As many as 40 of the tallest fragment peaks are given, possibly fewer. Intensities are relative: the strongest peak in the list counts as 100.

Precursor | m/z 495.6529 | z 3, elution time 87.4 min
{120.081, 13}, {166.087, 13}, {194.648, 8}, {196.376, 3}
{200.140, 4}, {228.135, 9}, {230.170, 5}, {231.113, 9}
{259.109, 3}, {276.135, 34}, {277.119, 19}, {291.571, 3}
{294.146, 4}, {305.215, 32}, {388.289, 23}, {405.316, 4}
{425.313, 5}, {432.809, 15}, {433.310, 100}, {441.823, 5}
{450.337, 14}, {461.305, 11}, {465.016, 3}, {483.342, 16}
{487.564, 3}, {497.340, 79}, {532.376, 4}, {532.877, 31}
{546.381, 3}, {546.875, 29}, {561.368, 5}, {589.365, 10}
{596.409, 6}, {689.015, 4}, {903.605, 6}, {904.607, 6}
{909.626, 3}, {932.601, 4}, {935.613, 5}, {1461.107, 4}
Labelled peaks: 166.087 y1, 294.146 y2, 433.310 b1, 497.340 b3²⁺, 546.875 b4²⁺, 596.409 b5²⁺, 276.135 y2-H2O, 277.119 y2-NH3, 405.316 a1, 200.140 internal QV-CO, 228.135 internal QV, 561.368 internal K(+304.21)Q, 120.081 immonium F, 305.215 tag ion
Suggested sequence: (+304.21)-KK(+304.21)QVVQF, 70%; alternatively K(+304.21)K(+304.21)QVVQF, 10%
Measured neutral mass: 1483.937 Da

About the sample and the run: Derived from Mus musculus. Experimental condition: strain: Ts65Dn x B6C3F1 offspring; material: cerebral cortex synaptic fraction; extract: Triton-insoluble synaptic fraction. Enzyme used for proteolysis: trypsin. Instrument used: Orbitrap Fusion.